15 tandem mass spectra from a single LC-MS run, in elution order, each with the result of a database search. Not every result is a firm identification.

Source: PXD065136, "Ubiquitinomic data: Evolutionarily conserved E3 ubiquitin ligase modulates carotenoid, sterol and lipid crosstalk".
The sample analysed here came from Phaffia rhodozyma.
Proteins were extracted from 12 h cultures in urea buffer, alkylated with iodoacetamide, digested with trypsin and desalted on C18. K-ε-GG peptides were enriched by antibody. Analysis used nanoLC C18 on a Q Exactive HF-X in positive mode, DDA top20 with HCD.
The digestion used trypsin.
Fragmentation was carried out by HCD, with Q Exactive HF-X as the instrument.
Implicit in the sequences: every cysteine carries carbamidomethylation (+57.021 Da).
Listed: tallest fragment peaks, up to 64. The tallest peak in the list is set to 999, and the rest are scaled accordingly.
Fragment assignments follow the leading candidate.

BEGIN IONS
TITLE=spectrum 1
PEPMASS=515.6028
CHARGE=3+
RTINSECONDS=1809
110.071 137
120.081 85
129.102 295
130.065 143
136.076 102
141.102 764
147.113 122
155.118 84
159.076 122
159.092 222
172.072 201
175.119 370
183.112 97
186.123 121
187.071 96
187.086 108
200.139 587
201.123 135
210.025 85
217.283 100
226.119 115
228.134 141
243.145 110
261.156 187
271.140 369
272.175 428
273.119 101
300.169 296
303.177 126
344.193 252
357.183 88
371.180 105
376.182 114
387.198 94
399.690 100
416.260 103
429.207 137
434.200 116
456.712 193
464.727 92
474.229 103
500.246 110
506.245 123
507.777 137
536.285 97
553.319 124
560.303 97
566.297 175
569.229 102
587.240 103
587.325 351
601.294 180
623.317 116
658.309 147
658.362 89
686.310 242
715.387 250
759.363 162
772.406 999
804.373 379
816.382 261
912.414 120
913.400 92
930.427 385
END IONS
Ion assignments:
- 175.119: y(1)+ +R
- 303.177: y(2)+ +Q
- 416.260: y(3)+ +I
- 587.325: y(5)+ +GN
- 658.362: y(6)+ +A
- 715.387: y(7)+ +G
- 772.406: y(8)+ +G
- 507.777: y(9)++ +K[GG]
- 536.285: y(10)++ +G
- 623.317: y(12)++ +SS
- 300.169: b(2)+ +IW
- 387.198: b(3)+ +S
- 474.229: b(4)+ +S
- 272.175: a(2)+
- 159.092: Imm-W
Shortlist:
  IWSSGK[GG]GGAGNIQR (99%)
Calculated monoisotopic mass: 1543.7855 Da; Protein's organism: Phaffia rhodozyma

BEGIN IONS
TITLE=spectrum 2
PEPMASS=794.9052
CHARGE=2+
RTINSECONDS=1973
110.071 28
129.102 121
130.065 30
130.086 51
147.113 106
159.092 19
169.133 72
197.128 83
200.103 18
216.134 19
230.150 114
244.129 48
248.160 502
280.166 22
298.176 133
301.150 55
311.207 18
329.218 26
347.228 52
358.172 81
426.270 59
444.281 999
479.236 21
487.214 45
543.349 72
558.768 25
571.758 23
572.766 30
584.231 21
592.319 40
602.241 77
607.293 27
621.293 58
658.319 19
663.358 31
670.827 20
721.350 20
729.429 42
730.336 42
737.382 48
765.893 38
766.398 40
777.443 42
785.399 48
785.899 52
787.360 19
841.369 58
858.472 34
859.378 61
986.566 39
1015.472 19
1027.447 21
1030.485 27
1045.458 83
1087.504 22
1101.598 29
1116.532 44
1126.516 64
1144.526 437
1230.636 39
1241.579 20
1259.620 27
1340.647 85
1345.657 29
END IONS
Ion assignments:
- 147.113: y(1)+ +K
- 248.160: y(2)+ +T
- 347.228: y(3)+ +V
- 444.281: y(4)+ +P
- 543.349: y(5)+ +V
- 729.429: y(6)+ +W
- 858.472: y(7)+ +E
- 986.566: y(8)+ +K
- 1101.598: y(9)+ +D
- 1230.636: y(10)+ +E
- 1345.657: y(11)+ +D
- 358.172: b(2)+ +K[GG]D
- 487.214: b(3)+ +E
- 602.241: b(4)+ +D
- 730.336: b(5)+ +K
- 859.378: b(6)+ +E
- 1045.458: b(7)+ +W
- 1144.526: b(8)+ +V
- 572.766: b(8)++
- 1241.579: b(9)+ +P
- 621.293: b(9)++
- 1340.647: b(10)+ +V
- 670.827: b(10)++
- 721.350: b(11)++ +T
- 129.102: y(1)-H2O+
- 130.086: y(1)-NH3+
- 230.150: y(2)-H2O+
- 329.218: y(3)-H2O+
- 426.270: y(4)-H2O+
- 584.231: b(4)-H2O+
- 841.369: b(6)-H2O+
- 1027.447: b(7)-H2O+
- 1126.516: b(8)-H2O+
- 1116.532: a(8)+
- 785.399: parent-H2O++
- 169.133: internal-VP-CO
- 197.128: internal-VP
- 216.134: internal-DK-CO
- 244.129: internal-DK
- 280.166: internal-PVT-H2O
- 298.176: internal-PVT
- 159.092: Imm-W
- 785.899: parent-H2O++ iso1
Shortlist:
  K[GG]DEDKEWVPVTK via the M+1 peak (99%)
Calculated monoisotopic mass: 1586.7940 Da; Protein's organism: Phaffia rhodozyma

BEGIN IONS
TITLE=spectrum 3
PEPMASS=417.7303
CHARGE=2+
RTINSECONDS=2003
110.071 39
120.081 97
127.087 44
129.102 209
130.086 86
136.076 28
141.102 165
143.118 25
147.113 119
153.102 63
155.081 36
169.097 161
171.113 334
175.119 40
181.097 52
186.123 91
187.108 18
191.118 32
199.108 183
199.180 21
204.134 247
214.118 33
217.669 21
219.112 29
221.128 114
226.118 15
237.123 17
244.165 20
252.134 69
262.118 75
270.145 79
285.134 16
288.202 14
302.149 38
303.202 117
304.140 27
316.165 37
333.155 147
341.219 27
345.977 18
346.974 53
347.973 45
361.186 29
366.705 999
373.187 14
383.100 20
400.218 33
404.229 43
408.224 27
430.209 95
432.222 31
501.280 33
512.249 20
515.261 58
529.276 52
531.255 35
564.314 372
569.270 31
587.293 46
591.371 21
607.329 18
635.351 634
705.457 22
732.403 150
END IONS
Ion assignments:
- 147.113: y(1)+ +K
- 204.134: y(2)+ +G
- 303.202: y(3)+ +V
- 564.314: y(5)+ +FN
- 635.351: y(6)+ +A
- 732.403: y(7)+ +P
- 366.705: y(7)++
- 199.108: b(2)+ +TP
- 270.145: b(3)+ +A
- 531.255: b(5)+ +FN
- 129.102: y(1)-H2O+
- 130.086: y(1)-NH3+
- 186.123: y(2)-H2O+
- 187.108: y(2)-NH3+
- 400.218: y(4)-NH3+
- 181.097: b(2)-H2O+
- 252.134: b(3)-H2O+
- 171.113: a(2)+
- 408.224: parent-H2O++
- 141.102: internal-PA-CO
- 169.097: internal-PA
- 191.118: internal-AF-CO
- 214.118: internal-NV
- 219.112: internal-AF
- 262.118: internal-FN
- 316.165: internal-PAF
- 333.155: internal-AFN
- 361.186: internal-FNV
- 430.209: internal-PAFN
- 432.222: internal-AFNV
- 529.276: internal-PAFNV
- 120.081: Imm-F
Shortlist:
  TPAFNVGK via the M+1 peak (99%)
Calculated monoisotopic mass: 832.4443 Da; Protein's organism: Phaffia rhodozyma

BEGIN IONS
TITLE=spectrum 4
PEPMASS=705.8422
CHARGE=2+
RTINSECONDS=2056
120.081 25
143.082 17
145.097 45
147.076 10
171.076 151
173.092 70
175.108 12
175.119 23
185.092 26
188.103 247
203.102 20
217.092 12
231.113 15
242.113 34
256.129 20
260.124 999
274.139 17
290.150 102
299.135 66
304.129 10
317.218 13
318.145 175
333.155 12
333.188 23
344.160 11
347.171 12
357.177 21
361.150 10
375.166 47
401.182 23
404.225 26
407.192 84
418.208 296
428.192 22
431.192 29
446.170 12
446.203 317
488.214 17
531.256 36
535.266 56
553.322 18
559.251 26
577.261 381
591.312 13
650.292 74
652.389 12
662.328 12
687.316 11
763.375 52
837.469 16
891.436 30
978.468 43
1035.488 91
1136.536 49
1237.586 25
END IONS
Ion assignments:
- 175.119: y(1)+ +R
- 333.188: y(3)+ +TG
- 404.225: y(4)+ +A
- 535.266: y(5)+ +M
- 650.292: y(6)+ +D
- 763.375: y(7)+ +I
- 891.436: y(8)+ +Q
- 978.468: y(9)+ +S
- 1035.488: y(10)+ +G
- 1136.536: y(11)+ +T
- 1237.586: y(12)+ +T
- 173.092: b(2)+ +TA
- 274.139: b(3)+ +T
- 256.129: b(3)-H2O+
- 357.177: b(4)-H2O+
- 145.097: a(2)+
Shortlist:
  TATTGSQIDMATGR via the M+1 peak (99%)
Calculated monoisotopic mass: 1408.6616 Da; Protein's organism: Phaffia rhodozyma

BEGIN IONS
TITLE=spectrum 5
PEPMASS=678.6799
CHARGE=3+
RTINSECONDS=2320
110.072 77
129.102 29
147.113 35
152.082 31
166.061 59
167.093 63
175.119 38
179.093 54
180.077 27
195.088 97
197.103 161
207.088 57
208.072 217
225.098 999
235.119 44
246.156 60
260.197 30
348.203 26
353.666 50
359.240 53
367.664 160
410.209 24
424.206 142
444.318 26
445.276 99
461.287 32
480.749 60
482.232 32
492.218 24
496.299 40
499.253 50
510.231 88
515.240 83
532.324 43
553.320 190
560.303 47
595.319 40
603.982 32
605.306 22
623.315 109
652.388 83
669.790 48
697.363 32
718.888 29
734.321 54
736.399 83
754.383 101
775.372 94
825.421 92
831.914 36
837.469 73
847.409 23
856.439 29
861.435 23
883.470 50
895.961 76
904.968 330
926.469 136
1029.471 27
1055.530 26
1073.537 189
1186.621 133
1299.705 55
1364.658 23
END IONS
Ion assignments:
- 147.113: y(1)+ +K
- 260.197: y(2)+ +I
- 445.276: y(4)+ +GQ
- 560.303: y(5)+ +D
- 697.363: y(6)+ +H
- 754.383: y(7)+ +G
- 825.421: y(8)+ +A
- 926.469: y(9)+ +T
- 1073.537: y(10)+ +F
- 1186.621: y(11)+ +L
- 1299.705: y(12)+ +L
- 718.888: y(13)++ +H
- 856.439: y(16)++ +TSS
- 904.968: y(17)++ +P
- 225.098: b(2)+ +SH
- 510.231: b(5)+ +PTS
- 734.321: b(7)+ +SH
- 367.664: b(7)++
- 847.409: b(8)+ +L
- 424.206: b(8)++
- 480.749: b(9)++ +L
- 129.102: y(1)-H2O+
- 1055.530: y(10)-H2O+
- 895.961: y(17)-H2O++
- 207.088: b(2)-H2O+
- 492.218: b(5)-H2O+
- 197.103: a(2)+
- 482.232: a(5)+
- 167.093: internal-GH-CO
- 195.088: internal-GH
- 235.119: internal-HP
- 623.315: internal-PTSSHL
- 110.072: Imm-H
Shortlist:
  SHPTSSHLLFTAGHDGQIK via the M+1 peak (99%)
Calculated monoisotopic mass: 2032.0126 Da; Protein's organism: Phaffia rhodozyma

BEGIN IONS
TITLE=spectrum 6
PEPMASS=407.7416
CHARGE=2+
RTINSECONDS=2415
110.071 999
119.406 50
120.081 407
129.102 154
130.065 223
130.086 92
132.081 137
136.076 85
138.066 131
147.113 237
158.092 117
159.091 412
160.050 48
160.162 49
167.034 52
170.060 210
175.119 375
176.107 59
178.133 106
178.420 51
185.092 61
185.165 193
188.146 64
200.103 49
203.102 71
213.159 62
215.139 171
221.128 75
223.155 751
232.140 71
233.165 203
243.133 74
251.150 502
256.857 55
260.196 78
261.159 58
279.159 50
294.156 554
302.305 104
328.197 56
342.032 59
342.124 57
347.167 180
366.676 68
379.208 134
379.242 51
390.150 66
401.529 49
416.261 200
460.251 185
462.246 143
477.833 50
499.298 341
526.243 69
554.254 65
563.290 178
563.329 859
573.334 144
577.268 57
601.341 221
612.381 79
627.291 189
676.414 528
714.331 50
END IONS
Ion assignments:
- 175.119: y(1)+ +R
- 416.261: y(4)+ +AGL
- 563.329: y(5)+ +F
- 676.414: y(6)+ +L
- 251.150: b(2)+ +HL
- 158.092: y(1)-NH3+
- 328.197: y(3)-NH3+
- 223.155: a(2)+
- 233.165: internal-LF-CO
- 261.159: internal-LF
- 110.071: Imm-H
- 120.081: Imm-F
Shortlist:
  HLFAGLR via the M+1 peak (95%)
Calculated monoisotopic mass: 812.4657 Da; Protein's organism: Phaffia rhodozyma

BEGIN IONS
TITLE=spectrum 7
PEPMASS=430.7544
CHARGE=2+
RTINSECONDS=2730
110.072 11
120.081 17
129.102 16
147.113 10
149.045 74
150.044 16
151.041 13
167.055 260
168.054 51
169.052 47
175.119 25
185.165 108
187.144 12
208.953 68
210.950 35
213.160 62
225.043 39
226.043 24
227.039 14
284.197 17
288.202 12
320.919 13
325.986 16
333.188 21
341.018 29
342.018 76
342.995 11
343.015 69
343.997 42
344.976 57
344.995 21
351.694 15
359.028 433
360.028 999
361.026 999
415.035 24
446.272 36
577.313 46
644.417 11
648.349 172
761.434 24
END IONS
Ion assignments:
- 175.119: y(1)+ +R
- 333.188: y(3)+ +AS
- 446.272: y(4)+ +I
- 577.313: y(5)+ +M
- 648.349: y(6)+ +A
- 761.434: y(7)+ +L
- 213.160: b(2)+ +VL
- 284.197: b(3)+ +A
- 185.165: a(2)+
Shortlist:
  VLAMIASR (90%)
Calculated monoisotopic mass: 859.4950 Da; Protein's organism: Phaffia rhodozyma

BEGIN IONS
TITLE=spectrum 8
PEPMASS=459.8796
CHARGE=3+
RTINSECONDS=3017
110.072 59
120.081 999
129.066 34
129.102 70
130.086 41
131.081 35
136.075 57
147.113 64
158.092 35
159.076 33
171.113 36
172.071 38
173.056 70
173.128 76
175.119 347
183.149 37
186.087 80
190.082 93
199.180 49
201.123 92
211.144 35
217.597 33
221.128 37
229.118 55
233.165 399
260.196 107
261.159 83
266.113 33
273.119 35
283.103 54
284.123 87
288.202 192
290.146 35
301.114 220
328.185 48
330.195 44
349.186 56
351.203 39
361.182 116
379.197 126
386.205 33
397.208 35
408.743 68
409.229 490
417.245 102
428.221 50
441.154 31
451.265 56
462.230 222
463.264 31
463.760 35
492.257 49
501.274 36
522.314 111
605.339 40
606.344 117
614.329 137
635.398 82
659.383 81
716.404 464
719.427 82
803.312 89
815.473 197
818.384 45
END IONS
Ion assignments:
- 175.119: y(1)+ +R
- 290.146: y(2)+ +D
- 361.182: y(3)+ +A
- 462.230: y(4)+ +T
- 803.312: b(7)+
- 158.092: y(1)-NH3+
- 273.119: y(2)-NH3+
- 441.154: internal-HGMD
- 110.072: Imm-H
- 120.081: Imm-F
Shortlist:
  TNFHGMDITADR (75%)

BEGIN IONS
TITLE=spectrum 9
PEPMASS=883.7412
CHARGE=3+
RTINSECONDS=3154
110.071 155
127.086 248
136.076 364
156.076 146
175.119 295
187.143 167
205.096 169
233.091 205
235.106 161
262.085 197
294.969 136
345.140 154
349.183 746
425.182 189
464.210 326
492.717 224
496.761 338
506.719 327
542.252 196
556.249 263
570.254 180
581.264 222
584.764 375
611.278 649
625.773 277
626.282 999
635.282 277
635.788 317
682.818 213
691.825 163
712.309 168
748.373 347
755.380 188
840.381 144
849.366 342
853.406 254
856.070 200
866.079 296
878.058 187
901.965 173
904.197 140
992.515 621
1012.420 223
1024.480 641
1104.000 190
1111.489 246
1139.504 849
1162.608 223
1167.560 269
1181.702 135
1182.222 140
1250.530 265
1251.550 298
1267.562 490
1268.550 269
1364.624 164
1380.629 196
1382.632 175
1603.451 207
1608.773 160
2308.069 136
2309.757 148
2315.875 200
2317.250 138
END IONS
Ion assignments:
- 175.119: y(1)+ +R
- 349.183: y(3)+ +SS
- 464.210: y(4)+ +D
- 611.278: y(5)+ +F
- 853.406: y(6)+ +K[GG]
- 1024.480: y(8)+ +GN
- 1139.504: y(9)+ +N[Deamidated]
- 570.254: y(9)++
- 1267.562: y(10)+ +Q
- 1380.629: y(11)+ +L
- 345.140: b(4)+
- 581.264: b(6)+ +VH
- 712.309: b(7)+ +M
- 849.366: b(8)+ +H
- 425.182: b(8)++
- 1012.420: b(9)+ +Y
- 506.719: b(9)++
- 1111.489: b(10)+ +V
- 556.249: b(10)++
- 584.764: b(11)++ +G
- 635.282: b(12)++ +T
- 1382.632: b(13)+ +L
- 691.825: b(13)++
- 1250.530: y(10)-NH3+
- 625.773: y(10)-NH3++
- 1251.550: b(12)-H2O+
- 626.282: b(12)-H2O++
- 1364.624: b(13)-H2O+
- 682.818: b(13)-H2O++
- 878.058: parent-NH3+++
- 110.071: Imm-H
- 136.076: Imm-Y
- 635.788: b(12)++ iso1
Shortlist:
  AGDTVHMHYVGTLQN[Deamidated]GNK[GG]FDSSR (90%)
Calculated monoisotopic mass: 2648.2038 Da; Protein's organism: Phaffia rhodozyma

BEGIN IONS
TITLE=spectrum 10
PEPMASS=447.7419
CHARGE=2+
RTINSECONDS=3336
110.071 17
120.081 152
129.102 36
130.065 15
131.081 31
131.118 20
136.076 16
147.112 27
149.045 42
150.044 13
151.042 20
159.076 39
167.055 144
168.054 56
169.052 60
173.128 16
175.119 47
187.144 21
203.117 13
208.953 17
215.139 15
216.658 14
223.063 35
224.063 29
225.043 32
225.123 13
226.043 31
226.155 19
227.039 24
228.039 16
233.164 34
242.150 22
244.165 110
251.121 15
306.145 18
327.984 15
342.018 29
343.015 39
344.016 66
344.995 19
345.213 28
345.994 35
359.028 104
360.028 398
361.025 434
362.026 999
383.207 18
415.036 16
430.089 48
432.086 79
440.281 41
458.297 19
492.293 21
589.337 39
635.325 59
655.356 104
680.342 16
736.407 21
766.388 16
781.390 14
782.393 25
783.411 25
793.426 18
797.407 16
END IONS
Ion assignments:
- 147.112: y(1)+ +K
- 244.165: y(2)+ +P
- 345.213: y(3)+ +T
- 458.297: y(4)+ +L
- 589.337: y(5)+ +M
- 736.407: y(6)+ +F
- 793.426: y(7)+ +G
- 159.076: b(2)+ +TG
- 306.145: b(3)+ +F
- 129.102: y(1)-H2O+
- 226.155: y(2)-H2O+
- 131.081: a(2)+
- 120.081: Imm-F
Shortlist:
  TGFMLTPK (90%)
Calculated monoisotopic mass: 893.4681 Da; Protein's organism: Phaffia rhodozyma

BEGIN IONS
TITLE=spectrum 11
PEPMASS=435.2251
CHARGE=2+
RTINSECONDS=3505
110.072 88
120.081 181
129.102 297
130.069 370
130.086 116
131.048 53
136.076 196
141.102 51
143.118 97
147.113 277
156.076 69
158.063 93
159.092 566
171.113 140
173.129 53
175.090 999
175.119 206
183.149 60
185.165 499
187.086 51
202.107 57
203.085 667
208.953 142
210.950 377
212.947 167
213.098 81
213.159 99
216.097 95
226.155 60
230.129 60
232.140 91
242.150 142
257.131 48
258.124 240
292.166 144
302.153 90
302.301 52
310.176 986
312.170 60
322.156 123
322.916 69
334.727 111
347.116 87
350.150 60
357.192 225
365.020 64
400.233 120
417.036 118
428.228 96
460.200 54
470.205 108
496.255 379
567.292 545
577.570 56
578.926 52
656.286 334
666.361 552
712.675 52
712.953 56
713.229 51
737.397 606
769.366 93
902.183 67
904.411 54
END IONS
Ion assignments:
- 147.113: y(1)+ +K
- 310.176: y(2)+ +Y
- 496.255: y(3)+ +W
- 567.292: y(4)+ +A
- 666.361: y(5)+ +V
- 737.397: y(6)+ +A
- 203.085: b(2)+ +MA
- 302.153: b(3)+ +V
- 129.102: y(1)-H2O+
- 130.086: y(1)-NH3+
- 292.166: y(2)-H2O+
- 175.090: a(2)+
- 143.118: internal-AV-CO
- 171.113: internal-AV
- 230.129: internal-AW-CO
- 242.150: internal-AVA
- 258.124: internal-AW
- 322.156: internal-WY-CO
- 350.150: internal-WY
- 357.192: internal-VAW
- 428.228: internal-AVAW
- 136.076: Imm-Y
- 159.092: Imm-W
Shortlist:
  MAVAWYK via the M+1 peak (99%)
Calculated monoisotopic mass: 867.4313 Da; Protein's organism: Phaffia rhodozyma

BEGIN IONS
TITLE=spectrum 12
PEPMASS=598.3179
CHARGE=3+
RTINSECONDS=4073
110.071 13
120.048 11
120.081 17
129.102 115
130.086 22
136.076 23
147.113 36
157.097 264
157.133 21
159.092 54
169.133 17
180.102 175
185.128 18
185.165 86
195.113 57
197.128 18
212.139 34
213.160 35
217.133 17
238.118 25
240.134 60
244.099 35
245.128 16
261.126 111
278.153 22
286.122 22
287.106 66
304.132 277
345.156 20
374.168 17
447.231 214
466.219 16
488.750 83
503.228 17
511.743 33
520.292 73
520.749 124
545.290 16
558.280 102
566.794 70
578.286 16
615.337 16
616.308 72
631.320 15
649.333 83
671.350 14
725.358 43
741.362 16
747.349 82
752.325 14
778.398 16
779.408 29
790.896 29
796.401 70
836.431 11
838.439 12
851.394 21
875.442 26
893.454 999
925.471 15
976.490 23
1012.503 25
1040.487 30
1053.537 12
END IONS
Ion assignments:
- 147.113: y(1)+ +K
- 1053.537: y(9)+
- 741.362: y(13)++
- 790.896: y(14)++ +V
- 213.160: b(2)+ +LV
- 129.102: y(1)-H2O+
- 130.086: y(1)-NH3+
- 185.165: a(2)+
- 110.071: Imm-H
- 120.081: Imm-F
- 136.076: Imm-Y
Shortlist:
  LVVGAYHTSFSHYLAK (65%)

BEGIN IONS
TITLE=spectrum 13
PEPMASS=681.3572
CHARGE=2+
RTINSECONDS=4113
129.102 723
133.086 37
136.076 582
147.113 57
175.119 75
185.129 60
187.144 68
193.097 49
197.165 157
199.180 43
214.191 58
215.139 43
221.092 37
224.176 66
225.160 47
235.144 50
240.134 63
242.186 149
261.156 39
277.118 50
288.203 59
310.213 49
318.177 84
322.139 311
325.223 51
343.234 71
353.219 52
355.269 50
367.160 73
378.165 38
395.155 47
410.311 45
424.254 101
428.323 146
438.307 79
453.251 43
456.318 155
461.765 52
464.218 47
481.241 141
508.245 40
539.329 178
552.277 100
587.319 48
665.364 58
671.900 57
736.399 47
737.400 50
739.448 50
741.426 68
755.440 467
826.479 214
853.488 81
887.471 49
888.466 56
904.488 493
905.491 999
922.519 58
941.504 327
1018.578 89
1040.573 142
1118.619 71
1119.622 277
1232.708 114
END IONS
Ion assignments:
- 175.119: y(1)+ +R
- 288.203: y(2)+ +I
- 755.440: y(7)+
- 826.479: y(8)+ +A
- 941.504: y(9)+ +D
- 1040.573: y(10)+ +V
- 322.139: b(3)+ +TGY
- 240.134: internal-APA
- 378.165: internal-YVD
- 136.076: Imm-Y
Shortlist:
  TGYVDAPAGIEIR (99%)
Calculated monoisotopic mass: 1360.6987 Da; Protein's organism: Phaffia rhodozyma

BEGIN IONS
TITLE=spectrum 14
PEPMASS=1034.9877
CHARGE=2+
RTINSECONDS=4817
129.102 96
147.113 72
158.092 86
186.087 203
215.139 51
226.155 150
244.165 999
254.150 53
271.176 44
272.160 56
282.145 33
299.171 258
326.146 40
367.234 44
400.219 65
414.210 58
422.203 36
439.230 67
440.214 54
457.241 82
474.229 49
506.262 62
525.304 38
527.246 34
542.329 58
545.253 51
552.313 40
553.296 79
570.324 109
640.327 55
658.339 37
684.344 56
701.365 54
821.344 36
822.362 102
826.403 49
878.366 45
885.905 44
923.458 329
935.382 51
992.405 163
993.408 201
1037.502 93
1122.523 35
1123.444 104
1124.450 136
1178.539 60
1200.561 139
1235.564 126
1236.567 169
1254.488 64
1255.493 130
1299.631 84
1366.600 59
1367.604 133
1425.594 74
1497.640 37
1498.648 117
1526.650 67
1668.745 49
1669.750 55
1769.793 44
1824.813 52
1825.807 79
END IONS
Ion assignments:
- 147.113: y(1)+ +K
- 244.165: y(2)+ +P
- 506.262: y(4)+ +FD
- 822.362: y(8)+
- 1178.539: y(11)+ +GGK[GG]
- 1235.564: y(12)+ +G
- 1366.600: y(13)+ +M
- 1497.640: y(14)+ +M
- 186.087: b(2)+ +NA
- 299.171: b(3)+ +L
- 400.219: b(4)+ +T
- 457.241: b(5)+ +G
- 570.324: b(6)+ +L
- 701.365: b(7)+ +M
- 129.102: y(1)-H2O+
- 226.155: y(2)-H2O+
- 282.145: b(3)-NH3+
- 439.230: b(5)-H2O+
- 440.214: b(5)-NH3+
- 552.313: b(6)-H2O+
- 553.296: b(6)-NH3+
- 684.344: b(7)-NH3+
- 158.092: a(2)+
- 271.176: a(3)+
- 542.329: a(6)+
- 215.139: internal-LT
- 254.150: internal-LTG-H2O
- 272.160: internal-LTG
- 414.210: internal-GGGK[GG]
- 1236.567: y(12)+ iso1
- 1367.604: y(13)+ iso1
- 1498.648: y(14)+ iso1
Shortlist:
  NALTGLMMGGGK[GG]GGSDFDPK via the M+2 peak (99%)
Calculated monoisotopic mass: 2065.9561 Da; Protein's organism: Phaffia rhodozyma

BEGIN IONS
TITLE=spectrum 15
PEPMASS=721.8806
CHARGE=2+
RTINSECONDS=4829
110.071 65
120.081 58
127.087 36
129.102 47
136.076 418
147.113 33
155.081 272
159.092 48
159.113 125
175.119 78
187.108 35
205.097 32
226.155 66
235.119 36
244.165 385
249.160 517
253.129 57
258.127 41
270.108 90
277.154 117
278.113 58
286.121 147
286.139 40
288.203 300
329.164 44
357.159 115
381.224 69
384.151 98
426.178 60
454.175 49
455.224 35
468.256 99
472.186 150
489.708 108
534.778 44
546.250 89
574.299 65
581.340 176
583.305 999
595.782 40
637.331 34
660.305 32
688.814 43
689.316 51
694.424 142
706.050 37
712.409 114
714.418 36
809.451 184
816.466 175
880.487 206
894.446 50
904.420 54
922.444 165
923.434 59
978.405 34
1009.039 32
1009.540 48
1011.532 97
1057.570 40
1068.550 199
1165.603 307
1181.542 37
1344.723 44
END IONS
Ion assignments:
- 147.113: y(1)+ +K
- 244.165: y(2)+ +P
- 381.224: y(3)+ +H
- 468.256: y(4)+ +S
- 581.340: y(5)+ +L
- 694.424: y(6)+ +I
- 809.451: y(7)+ +D
- 880.487: y(8)+ +A
- 1011.532: y(9)+ +M
- 1068.550: y(10)+ +G
- 534.778: y(10)++
- 1165.603: y(11)+ +P
- 583.305: y(11)++
- 277.154: b(2)+ +YL
- 129.102: y(1)-H2O+
- 226.155: y(2)-H2O+
- 574.299: y(11)-H2O++
- 249.160: a(2)+
- 127.087: internal-PG-CO
- 155.081: internal-PG
- 235.119: internal-HP
- 286.121: internal-PGM
- 357.159: internal-PGMA
- 472.186: internal-PGMAD
- 110.071: Imm-H
- 136.076: Imm-Y
Shortlist:
  YLPGMADILSHPK via the M+1 peak (99%)
Calculated monoisotopic mass: 1440.7435 Da; Protein's organism: Phaffia rhodozyma